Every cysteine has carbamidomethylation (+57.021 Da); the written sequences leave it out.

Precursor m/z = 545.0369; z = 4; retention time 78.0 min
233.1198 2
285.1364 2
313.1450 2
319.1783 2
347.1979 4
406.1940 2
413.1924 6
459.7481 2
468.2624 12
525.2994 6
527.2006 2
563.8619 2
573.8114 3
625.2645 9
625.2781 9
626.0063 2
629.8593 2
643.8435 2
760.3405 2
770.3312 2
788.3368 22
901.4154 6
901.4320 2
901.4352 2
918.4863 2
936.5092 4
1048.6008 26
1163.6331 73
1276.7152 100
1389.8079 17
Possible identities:
1. FHQPDYILDLLEARPHGR	99%
Elemental formula: C99H149N29O27; Backbone bonds with an ion: 9 of 17; Precursor neutral mass: 2176.118 Da; Stretches of unproven order: F1-H2, P4-D5, L11-E12, A13-R18
Assigned peaks:
  347.1979 y6++
  468.2624 y8++
  1048.6008 y9
  1163.6331 y10
  1276.7152 y11
  1389.8079 y12
  285.1364 b2
  413.1924 b3
  625.2781 b5
  313.1450 b5++
  788.3368 b6
  901.4154 b7
  918.4863 y8-NH3
  459.7481 y8-NH3++
  573.8114 y10-NH3++
  629.8593 y11-H2O++
  770.3312 b6-H2O
  760.3405 a6

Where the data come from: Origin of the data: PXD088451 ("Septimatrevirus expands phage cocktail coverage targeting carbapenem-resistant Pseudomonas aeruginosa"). Digest: trypsin. Instrument | timsTOF HT.